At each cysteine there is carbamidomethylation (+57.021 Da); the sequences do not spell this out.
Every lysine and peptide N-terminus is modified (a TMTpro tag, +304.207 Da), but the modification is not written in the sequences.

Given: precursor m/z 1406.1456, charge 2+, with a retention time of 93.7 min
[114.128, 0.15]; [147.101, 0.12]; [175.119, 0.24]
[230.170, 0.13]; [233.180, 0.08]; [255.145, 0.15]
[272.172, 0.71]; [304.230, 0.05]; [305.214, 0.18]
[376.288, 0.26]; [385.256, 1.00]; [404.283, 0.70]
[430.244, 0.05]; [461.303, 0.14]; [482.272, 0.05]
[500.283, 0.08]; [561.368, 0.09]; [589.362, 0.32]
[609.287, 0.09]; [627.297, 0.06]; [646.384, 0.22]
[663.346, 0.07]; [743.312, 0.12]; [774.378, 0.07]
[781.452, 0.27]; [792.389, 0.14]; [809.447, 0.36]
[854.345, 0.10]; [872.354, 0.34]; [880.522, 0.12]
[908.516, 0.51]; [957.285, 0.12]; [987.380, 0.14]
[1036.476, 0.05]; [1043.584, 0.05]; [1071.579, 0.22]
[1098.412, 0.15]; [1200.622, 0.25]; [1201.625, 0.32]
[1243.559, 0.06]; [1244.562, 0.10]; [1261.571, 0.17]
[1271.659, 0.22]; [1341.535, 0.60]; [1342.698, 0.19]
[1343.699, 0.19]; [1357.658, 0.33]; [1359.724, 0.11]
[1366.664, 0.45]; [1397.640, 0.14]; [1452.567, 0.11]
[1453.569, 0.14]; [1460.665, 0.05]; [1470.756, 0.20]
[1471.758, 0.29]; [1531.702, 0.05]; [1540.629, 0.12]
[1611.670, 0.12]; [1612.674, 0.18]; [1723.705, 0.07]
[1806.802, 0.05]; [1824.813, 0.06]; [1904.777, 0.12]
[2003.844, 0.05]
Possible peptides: {"VGQGYVYEAAQPEQDEY(ph)DIPR": "99%"}
Chemical formula: C115[13C]7H181N28[15N]2O44P; Share of listed intensity explained: 77%; Cleavages seen: 18 of 20; From protein: Breast cancer anti-estrogen resistance protein 1 (BCAR1, P56945); Taxon: Homo sapiens; Residues the ladder does not order: P12-Q14
Peak labels: {"y_1": 175.119, "y_2": 272.172, "y_3": 385.256, "y_4": 500.283, "y_5": 743.312, "y_6": 872.354, "y_7": 987.380, "y_10": 1341.535, "y_12": 1540.629, "y_13": 1611.670, "b_1": 404.283, "b_2": 461.303, "b_3": 589.362, "b_4": 646.384, "b_5": 809.447, "b_6": 908.516, "b_7": 1071.579, "b_8": 1200.622, "b_9": 1271.659, "b_10": 1342.698, "b_11": 1470.756, "y_2-NH3": 255.145, "y_4-H2O": 482.272, "y_6-H2O": 854.345, "y_8-NH3": 1098.412, "y_11-NH3": 1452.567, "a_1": 376.288, "a_3": 561.368, "a_5": 781.452, "a_6": 880.522, "a_7": 1043.584, "p-NH3 2+": 1397.640, "tag ion": 305.214, "b_8 isotope": 1201.625, "b_10 isotope": 1343.699, "y_11-NH3 isotope": 1453.569, "b_11 isotope": 1471.758, "y_13 isotope": 1612.674}

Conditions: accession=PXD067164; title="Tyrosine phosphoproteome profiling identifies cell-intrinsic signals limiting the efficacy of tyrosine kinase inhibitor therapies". The sample was obtained from Homo sapiens. Sample conditions: material: cultured cancer cells; medium: RPMI-1640 with 10% FBS; extract: phosphotyrosine peptide immunoprecipitation then Fe-NTA enrichment. Proteolysis was carried out with trypsin. Which instrument and fragmentation? Orbitrap Exploris 480 and HCD.